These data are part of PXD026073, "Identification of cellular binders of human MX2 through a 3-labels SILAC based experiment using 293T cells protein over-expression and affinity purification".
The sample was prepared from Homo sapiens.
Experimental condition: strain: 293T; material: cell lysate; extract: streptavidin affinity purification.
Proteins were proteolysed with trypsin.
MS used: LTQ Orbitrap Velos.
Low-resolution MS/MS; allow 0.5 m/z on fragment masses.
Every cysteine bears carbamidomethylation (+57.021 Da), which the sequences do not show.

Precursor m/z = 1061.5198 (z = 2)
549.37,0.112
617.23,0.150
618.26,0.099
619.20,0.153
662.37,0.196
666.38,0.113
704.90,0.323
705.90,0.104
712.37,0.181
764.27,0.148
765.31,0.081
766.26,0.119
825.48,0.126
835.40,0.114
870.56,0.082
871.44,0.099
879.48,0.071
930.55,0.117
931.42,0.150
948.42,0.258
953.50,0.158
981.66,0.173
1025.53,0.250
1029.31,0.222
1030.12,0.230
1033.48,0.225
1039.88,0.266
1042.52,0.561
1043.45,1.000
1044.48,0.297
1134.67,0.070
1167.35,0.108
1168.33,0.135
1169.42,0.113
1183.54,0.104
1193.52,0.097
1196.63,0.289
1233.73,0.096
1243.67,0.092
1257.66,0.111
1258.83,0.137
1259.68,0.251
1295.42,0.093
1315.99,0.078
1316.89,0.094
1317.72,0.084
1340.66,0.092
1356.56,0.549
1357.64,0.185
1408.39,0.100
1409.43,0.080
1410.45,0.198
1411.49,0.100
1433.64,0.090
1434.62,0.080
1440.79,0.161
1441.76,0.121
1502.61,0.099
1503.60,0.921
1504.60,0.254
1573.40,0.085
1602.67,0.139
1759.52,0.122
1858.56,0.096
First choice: MEQMVFCQDQIYSVVLK[+4.0251] (confident, 99%)
Elemental formula: C93H144[2H]4N22O28S3
Calculated mass: 2121.0247 Da
Bonds covered: 10 of 16
Source protein: Interferon-induced GTP-binding protein Mx2 (MX2, P20592)
Protein positions: 574-590
Taxon: Homo sapiens
Order not shown by the fragments: M1-E2, Q3-M4, Q8-D9, S13-V14, V15-K17
Fragment ions:
549.37 → y5+
619.20 → b5+
712.37 → y6+
766.26 → b6+
825.48 → y7+
931.42 → y15++
953.50 → y8+
1196.63 → y10+
1356.56 → y11+
1357.64 → y11+ iso1
1410.45 → b11+
1411.49 → b11+ iso1
1503.60 → y12+
1504.60 → y12+ iso1
1602.67 → y13+
1759.52 → b14+